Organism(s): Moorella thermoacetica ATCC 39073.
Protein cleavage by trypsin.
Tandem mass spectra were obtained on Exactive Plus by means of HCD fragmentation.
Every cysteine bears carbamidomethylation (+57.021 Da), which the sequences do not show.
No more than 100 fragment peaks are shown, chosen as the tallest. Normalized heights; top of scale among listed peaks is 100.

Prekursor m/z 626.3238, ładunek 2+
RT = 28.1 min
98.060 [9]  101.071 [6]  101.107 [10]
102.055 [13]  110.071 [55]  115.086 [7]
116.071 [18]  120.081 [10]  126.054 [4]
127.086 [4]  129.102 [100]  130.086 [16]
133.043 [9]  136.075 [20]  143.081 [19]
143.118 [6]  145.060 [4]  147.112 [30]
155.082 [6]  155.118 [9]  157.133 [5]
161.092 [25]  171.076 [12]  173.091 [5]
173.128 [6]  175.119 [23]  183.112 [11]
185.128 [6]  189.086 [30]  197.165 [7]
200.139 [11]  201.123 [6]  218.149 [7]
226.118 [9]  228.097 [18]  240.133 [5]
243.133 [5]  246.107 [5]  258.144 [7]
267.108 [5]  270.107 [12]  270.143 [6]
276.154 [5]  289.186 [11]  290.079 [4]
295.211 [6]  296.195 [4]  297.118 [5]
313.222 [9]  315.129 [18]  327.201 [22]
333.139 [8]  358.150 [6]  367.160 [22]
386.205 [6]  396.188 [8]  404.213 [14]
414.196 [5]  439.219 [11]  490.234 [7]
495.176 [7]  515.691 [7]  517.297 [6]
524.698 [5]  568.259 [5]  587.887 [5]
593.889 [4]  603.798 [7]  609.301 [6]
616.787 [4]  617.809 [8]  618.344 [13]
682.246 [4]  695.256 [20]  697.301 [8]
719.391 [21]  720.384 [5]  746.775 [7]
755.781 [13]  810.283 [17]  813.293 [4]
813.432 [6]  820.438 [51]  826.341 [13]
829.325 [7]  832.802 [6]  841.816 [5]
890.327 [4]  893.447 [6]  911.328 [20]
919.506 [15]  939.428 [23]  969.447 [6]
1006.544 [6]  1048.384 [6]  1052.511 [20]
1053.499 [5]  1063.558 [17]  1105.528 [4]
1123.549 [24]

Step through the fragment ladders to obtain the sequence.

A neutral mass of 1250.633 Da follows from the precursor at m/z 626.3238 with charge 2+.

y series, C-terminal residue first, counted from water plus a proton (19.018):
y1 147.112: +128.094 = K
y2 276.154: +129.042 = E
y3 439.219: +163.065 = Y
y4 568.259: +129.040 = E
y5 697.301: +129.042 = E
y6 826.341: +129.040 = E
y7 939.428: +113.087 = L/I
y8 1052.511: +113.083 = L/I
y9 1123.549: +71.038 = A
From the last y ion to the whole peptide (MH+): 128.09 = K

b series, N-terminal residue first, counted from a proton (1.007):
b2 200.139: +199.132 = a gap that could be A + K
b3 313.222: +113.083 = L/I
b? 813.432: +500.210 = a gap that this step does not resolve
b? 1105.528: +292.096 = a gap that could be E + Y
Remaining mass between the last b ion and MH+ - H2O: 128.10 = K

matched_peptide = KAILEEEYEK; calculated_mass = 1250.639 Da. Caveat: nothing in these steps tells L from I.

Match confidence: probable, 90%
Labelled peaks: 101.107 a1; 102.055 immonium E; 129.102 y1-H2O; 130.086 y1-NH3; 136.075 immonium Y; 147.112 y1; 183.112 b2-NH3; 200.139 b2; 258.144 y2-H2O; 276.154 y2; 295.211 b3-H2O; 296.195 b3-NH3; 313.222 b3; 439.219 y3; 568.259 y4; 617.809 precursor-NH3^2; 697.301 y5; 813.432 b7; 826.341 y6; 939.428 y7; 1052.511 y8; 1105.528 b9; 1123.549 y9
Likely interfering peptide: STGSVTTTIDAAK/2 at m/z 626.32, with 189.086 b2; 218.149 y2; 246.107 b3; 289.186 y3; 333.139 b4; 404.213 y4; 517.297 y5; 618.344 y6; 719.391 y7; 820.438 y8; 919.506 y9; 1006.544 y10; 1063.558 y11